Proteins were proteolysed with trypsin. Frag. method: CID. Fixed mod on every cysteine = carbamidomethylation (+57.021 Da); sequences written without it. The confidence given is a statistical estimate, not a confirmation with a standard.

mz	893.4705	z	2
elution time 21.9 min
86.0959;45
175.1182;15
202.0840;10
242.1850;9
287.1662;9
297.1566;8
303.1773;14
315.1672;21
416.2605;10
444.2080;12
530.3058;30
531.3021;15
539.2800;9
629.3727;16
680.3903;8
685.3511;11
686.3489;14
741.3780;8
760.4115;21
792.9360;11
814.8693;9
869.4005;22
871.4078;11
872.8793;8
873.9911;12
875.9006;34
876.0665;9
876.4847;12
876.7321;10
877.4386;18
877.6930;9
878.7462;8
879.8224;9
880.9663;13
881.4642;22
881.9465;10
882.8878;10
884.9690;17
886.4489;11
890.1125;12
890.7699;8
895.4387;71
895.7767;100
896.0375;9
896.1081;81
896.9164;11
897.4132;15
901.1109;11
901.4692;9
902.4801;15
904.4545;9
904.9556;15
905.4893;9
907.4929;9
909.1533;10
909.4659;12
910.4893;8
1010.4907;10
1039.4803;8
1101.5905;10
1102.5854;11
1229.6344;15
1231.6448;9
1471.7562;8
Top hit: NSIELQNNLMVNLQR
P(correct): 0.99
Alternatives: none found
Modifications: none
Formula: C74H128N24O25S
Mass error: +3.4 ppm
Explained intensity: 36%
Bond coverage: 11 of 14
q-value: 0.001
Stretches of unproven order: N1-S2, N7-L9
Explained peaks:
86.0959;45 [imm L/I]
175.1182;15 [y1]
202.0840;10 [b2]
242.1850;9 [?]
287.1662;9 [a3]
297.1566;8 [b3-H2O]
303.1773;14 [y2]
315.1672;21 [b3]
416.2605;10 [y3]
444.2080;12 [b4]
530.3058;30 [y4]
531.3021;15 [?]
539.2800;9 [b5-H2O]
629.3727;16 [y5]
680.3903;8 [?]
685.3511;11 [b6]
686.3489;14 [?]
741.3780;8 [?]
760.4115;21 [y6]
792.9360;11 [y13 2+]
814.8693;9 [?]
869.4005;22 [?]
871.4078;11 [?]
872.8793;8 [?]
873.9911;12 [?]
875.9006;34 [?]
876.0665;9 [?]
876.4847;12 [?]
876.7321;10 [?]
877.4386;18 [?]
877.6930;9 [?]
878.7462;8 [?]
879.8224;9 [?]
880.9663;13 [?]
881.4642;22 [?]
881.9465;10 [?]
882.8878;10 [?]
884.9690;17 [p-NH3 2+]
886.4489;11 [?]
890.1125;12 [?]
890.7699;8 [?]
895.4387;71 [b8-H2O]
895.7767;100 [?]
896.0375;9 [?]
896.1081;81 [?]
896.9164;11 [?]
897.4132;15 [?]
901.1109;11 [?]
901.4692;9 [?]
902.4801;15 [?]
904.4545;9 [?]
904.9556;15 [?]
905.4893;9 [?]
907.4929;9 [?]
909.1533;10 [?]
909.4659;12 [?]
910.4893;8 [?]
1010.4907;10 [?]
1039.4803;8 [?]
1101.5905;10 [y9]
1102.5854;11 [y9 13C]
1229.6344;15 [y10]
1231.6448;9 [?]
1471.7562;8 [y12]